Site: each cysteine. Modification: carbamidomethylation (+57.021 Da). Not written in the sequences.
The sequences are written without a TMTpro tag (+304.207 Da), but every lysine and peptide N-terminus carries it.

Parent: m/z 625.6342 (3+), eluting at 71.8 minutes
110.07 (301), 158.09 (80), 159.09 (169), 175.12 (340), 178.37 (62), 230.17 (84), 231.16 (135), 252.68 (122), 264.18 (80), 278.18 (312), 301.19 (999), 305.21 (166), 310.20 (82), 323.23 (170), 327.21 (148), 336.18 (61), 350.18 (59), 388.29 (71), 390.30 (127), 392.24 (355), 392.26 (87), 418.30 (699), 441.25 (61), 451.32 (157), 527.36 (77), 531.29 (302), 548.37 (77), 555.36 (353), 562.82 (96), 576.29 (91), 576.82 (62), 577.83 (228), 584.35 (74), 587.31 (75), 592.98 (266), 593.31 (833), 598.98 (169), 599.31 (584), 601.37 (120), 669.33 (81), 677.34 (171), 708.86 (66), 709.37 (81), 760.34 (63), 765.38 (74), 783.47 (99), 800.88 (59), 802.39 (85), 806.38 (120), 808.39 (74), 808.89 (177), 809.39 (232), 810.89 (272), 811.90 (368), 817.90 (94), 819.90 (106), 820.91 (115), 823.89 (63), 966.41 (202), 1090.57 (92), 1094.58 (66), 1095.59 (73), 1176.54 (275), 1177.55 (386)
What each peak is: y1-NH3 (158.09) | Imm-W (159.09) | y1 (175.12) | b1 2+ (231.16) | b3-H3PO4 2+ (301.19) | tag ion (305.21) | b3 2+ (350.18) | y5 (576.29) | precursor-H3PO4 3+ (592.98) | b3-H3PO4 (601.37) | y6 (677.34) | b11-H3PO4 2+ (708.86) | b11-H3PO4 2+ isotope (709.37) | y7 (806.38) | y8 (966.41) | y10 (1176.54) | y10 isotope (1177.55)
Top hit: RAS[Phospho]PLCETSAGWR
How sure: 99%
Calculated mass: 1873.8831 Da
Share of listed intensity explained: 32%
Backbone bonds with an ion: 7 of 12
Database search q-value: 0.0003
Species: Mus musculus
Observed mass: 1873.881 Da

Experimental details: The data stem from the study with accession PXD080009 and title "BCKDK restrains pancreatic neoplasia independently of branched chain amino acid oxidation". Species of origin: Mus musculus. Experimental condition: material: pancreas tissue; extract: phosphopeptide enrichment (Fe-NTA). The proteins had been digested by trypsin. Fragmentation was carried out by HCD, with Orbitrap Fusion Lumos as the instrument.